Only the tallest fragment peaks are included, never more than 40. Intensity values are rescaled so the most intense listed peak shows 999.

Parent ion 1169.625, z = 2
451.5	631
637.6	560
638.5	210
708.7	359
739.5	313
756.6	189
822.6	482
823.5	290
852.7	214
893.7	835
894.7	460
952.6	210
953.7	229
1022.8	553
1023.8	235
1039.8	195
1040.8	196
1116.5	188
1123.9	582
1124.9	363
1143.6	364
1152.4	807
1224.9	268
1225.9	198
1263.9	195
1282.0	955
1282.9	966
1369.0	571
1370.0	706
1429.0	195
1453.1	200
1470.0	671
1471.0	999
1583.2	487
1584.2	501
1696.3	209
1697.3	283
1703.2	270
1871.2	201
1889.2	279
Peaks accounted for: 451.5: y1 | 637.6: y2 | 638.5: y2+i | 708.7: y3 | 739.5: b6-17 | 756.6: b6 | 822.6: y4 | 823.5: y4+i | 852.7: b7-17 | 893.7: y5 | 894.7: y5+i | 952.6: b8-18 | 953.7: b8-17 | 1022.8: y6 | 1023.8: y6+i | 1039.8: b9-18 | 1040.8: b9-17 | 1123.9: y7 | 1124.9: y7+i | 1224.9: y8 | 1225.9: y8+i | 1263.9: y9-18 | 1282.0: y9 | 1282.9: y9+i | 1369.0: y10 | 1429.0: b13-17 | 1470.0: y11 | 1583.2: y12 | 1584.2: y12+i | 1696.3: y13 | 1871.2: b17-17
Sequence: INTQWLLTSGTTEANAWK[TMTpro]
Match confidence: confident
Other contenders: nothing close
Monoisotopic mass: 2337.2290 Da
Intensity explained: 75%
Bonds covered: 13 of 17
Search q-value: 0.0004
Protein match: Streptavidin (P22629)
Residues: 128-145
Species: Streptomyces avidinii
Neutral mass: 2337.235 Da
Stretches of unproven order: I1-W5

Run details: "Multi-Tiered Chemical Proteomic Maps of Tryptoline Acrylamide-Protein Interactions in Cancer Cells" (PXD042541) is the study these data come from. The sample under study is from Homo sapiens. Human cancer cells treated with alkynylated stereoprobes; labelled proteins enriched and analysed by multiplexed chemoproteomic LC-MS/MS on Orbitrap Fusion/Eclipse. Recorded for this sample: strain: Ramos; material: cells. The proteins had been digested by trypsin. Dissociation method: CID. Expect fragment mass errors of up to 0.5 m/z.